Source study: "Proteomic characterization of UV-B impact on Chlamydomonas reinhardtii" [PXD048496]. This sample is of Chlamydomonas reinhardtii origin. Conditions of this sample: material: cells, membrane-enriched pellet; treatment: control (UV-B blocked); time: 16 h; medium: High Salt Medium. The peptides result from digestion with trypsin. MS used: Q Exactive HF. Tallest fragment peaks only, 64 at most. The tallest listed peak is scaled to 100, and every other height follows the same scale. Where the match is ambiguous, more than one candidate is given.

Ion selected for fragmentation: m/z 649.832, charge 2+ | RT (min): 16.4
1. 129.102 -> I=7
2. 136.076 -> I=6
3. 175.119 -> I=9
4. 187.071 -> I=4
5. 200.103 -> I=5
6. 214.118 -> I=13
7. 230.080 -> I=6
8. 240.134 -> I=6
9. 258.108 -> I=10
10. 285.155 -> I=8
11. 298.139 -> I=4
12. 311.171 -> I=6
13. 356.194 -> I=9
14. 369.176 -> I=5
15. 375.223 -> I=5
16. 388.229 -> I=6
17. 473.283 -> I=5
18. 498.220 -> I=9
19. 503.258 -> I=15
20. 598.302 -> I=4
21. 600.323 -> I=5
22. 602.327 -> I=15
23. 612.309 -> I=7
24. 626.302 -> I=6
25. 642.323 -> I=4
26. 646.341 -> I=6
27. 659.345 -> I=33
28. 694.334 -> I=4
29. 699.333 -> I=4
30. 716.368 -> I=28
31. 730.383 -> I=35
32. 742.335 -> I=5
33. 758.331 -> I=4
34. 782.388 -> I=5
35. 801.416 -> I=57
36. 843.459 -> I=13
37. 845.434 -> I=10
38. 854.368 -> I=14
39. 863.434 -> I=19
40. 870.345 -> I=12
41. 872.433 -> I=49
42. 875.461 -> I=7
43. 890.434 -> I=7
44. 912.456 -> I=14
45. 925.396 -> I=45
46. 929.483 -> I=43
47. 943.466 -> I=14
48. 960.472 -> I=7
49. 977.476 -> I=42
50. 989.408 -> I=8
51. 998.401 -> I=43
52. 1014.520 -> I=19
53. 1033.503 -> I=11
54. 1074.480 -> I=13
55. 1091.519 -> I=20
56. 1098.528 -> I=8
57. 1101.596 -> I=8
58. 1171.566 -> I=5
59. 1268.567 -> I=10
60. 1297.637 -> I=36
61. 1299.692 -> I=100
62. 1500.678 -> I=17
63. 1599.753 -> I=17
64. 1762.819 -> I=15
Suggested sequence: AAAAAAPEAAEKDL, probability 90%
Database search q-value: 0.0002
Protein match: Macro domain-containing protein (CHLRE_07g336850v5, A0A2K3DK97)
Protein's organism: Chlamydomonas reinhardtii
Order not shown by the fragments: P7-E8, A9-E11, K12-L14
Identified fragments: 214.118 [b3] | 285.155 [b4] | 356.194 [b5] | 375.223 [y3] | 646.341 [y6] | 872.433 [y8] | 943.466 [y9] | 1014.520 [y10]